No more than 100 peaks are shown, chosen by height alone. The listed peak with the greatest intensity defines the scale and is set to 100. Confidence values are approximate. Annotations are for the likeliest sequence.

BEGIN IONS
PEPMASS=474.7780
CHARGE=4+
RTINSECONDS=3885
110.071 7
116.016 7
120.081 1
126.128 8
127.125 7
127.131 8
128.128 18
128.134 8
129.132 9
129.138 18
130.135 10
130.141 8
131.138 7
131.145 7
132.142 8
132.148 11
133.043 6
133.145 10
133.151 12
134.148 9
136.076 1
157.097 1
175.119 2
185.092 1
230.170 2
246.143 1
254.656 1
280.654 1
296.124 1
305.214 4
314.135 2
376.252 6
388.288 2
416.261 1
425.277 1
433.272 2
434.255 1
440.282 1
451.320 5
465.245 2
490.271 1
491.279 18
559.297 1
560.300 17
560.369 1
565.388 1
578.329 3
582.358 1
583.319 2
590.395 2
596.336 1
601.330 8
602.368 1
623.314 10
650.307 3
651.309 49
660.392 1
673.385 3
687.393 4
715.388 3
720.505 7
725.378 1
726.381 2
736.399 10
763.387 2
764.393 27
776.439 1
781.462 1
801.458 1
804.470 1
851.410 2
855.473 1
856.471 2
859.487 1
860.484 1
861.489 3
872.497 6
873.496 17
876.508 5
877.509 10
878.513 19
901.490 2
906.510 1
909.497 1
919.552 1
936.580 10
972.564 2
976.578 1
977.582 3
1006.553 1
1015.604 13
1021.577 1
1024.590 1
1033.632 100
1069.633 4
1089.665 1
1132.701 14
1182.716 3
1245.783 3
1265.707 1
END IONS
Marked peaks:
* 126.128 = reporter
* 127.125 = reporter
* 127.131 = reporter
* 128.128 = reporter
* 128.134 = reporter
* 129.132 = reporter
* 129.138 = reporter
* 130.135 = reporter
* 130.141 = reporter
* 131.138 = reporter
* 131.145 = reporter
* 132.142 = reporter
* 132.148 = reporter
* 133.043 = imm C(cam)
* 133.145 = reporter
* 133.151 = reporter
* 134.148 = reporter
* 157.097 = internal PS-CO
* 185.092 = internal PS
* 296.124 = internal PSE-H2O
* 305.214 = tag ion
* 314.135 = internal PSE
* 376.252 = b1
* 425.277 = y4(2+)
* 451.320 = y1
* 491.279 = b2
* 583.319 = internal PSEIR
* 590.395 = y2-NH3
* 623.314 = a3
* 651.309 = b3
* 720.505 = y3
* 736.399 = a4
* 764.393 = b4
* 919.552 = y5-NH3
* 936.580 = y5
* 1033.632 = y6
* 1132.701 = y7
* 1245.783 = y8
ID: [TMTpro]-ADC[Carbamidomethyl]LVPSEIRK[TMTpro] - secure
Modifications: a TMTpro tag on the N-terminus, carbamidomethylation on C3 and a TMTpro tag on K11 | Monoisotopic mass: 1895.0796 Da | Cleavages seen: 9 of 10

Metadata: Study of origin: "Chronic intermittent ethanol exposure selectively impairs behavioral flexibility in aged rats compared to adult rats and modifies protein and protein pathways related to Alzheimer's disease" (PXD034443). Taxon: Rattus norvegicus. Recorded for this sample: material: hippocampus; time: young adult (8 weeks old at start); tmt mix: ethanol gavage and water gavage rats; fraction: 5. Proteins were subjected to digestion with trypsin. Note that the instrument was Q Exactive HF.